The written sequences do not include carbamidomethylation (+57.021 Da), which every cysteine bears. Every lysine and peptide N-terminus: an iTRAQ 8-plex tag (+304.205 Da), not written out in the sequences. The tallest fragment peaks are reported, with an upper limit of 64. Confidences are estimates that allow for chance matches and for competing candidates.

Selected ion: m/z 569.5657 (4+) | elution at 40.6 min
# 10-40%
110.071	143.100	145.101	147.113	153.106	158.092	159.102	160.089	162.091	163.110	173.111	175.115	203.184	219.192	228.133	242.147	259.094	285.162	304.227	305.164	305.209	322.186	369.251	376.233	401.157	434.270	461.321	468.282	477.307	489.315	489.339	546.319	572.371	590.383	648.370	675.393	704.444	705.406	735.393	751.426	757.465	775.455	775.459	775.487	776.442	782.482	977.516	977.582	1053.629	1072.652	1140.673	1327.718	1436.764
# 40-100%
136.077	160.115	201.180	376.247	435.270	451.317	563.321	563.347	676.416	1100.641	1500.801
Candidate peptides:
1. KESFPTSDVLQIFR, probability 99%
Formula: C90[13C]14H167N25[15N]2O29
Matched intensity: 34%
Bond coverage: 10 of 13
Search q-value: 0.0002
From protein: non-specific serine/threonine protein kinase (Ahy_A01g000270, A0A445EK21)
Peak assignments: y(1)-NH3 158.092, y(1) 175.115, y(2)-NH3 305.164, intact tag 305.209, y(2) 322.186, b(1) 2+ 369.251, y(3) 435.270, b(3)-H2O 2+ 468.282, b(3) 2+ 477.307, y(4)-NH3 546.319, y(4) 563.321, y(5) 676.416, y(6) 775.487, y(8) 977.516, b(12) 2+ 977.582, a(4) 1072.652, b(4) 1100.641, b(8) 1500.801

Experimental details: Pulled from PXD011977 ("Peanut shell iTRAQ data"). Source organism: Arachis hypogaea. Sample conditions: run type: fraction series; material: shell; extract: high-pH reversed-phase peptide fraction; itraq channels: mixed treatment conditions. Protein digestion was performed with trypsin. Recorded on TripleTOF 5600.